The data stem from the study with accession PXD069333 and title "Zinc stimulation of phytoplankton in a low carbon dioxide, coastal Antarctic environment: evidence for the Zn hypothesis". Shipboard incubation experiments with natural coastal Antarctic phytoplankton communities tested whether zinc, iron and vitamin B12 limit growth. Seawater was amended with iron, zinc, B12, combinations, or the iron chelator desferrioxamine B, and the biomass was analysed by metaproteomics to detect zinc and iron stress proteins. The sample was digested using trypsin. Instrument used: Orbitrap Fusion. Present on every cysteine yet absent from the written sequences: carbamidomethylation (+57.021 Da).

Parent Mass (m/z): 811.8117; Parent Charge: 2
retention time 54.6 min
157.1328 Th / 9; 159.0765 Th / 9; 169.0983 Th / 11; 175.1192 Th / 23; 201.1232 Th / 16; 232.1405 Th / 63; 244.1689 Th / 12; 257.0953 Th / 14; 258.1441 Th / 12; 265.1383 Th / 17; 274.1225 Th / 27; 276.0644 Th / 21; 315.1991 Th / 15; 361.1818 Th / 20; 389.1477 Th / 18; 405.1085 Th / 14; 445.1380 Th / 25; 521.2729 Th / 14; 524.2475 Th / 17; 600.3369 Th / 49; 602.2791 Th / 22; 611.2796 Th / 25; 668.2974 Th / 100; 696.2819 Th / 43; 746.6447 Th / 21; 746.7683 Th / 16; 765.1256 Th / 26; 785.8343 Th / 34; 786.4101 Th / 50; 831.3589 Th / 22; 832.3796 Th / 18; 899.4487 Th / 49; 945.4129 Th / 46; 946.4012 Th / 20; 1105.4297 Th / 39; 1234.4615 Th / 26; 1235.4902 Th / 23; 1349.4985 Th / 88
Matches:
1. ICDECNYGSYEGR: 99%
Mods: only the fixed ones
Formula: C65H95N19O26S2
Calculated mass: 1621.6137 Da
Mass error: -3.0 ppm
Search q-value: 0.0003
Precursor neutral mass: 1621.609 Da
Order taken from the database: I1-C2
Fragment annotation: 175.1192: y1 | 232.1405: y2 | 361.1818: y3 | 524.2475: y4 | 611.2796: y5 | 668.2974: y6 | 831.3589: y7 | 945.4129: y8 | 1105.4297: y9 | 1234.4615: y10 | 1349.4985: y11 | 274.1225: b2 | 389.1477: b3 | 746.7683: y12-NH3 2+ | 276.0644: int(CD) | 405.1085: int(CDE)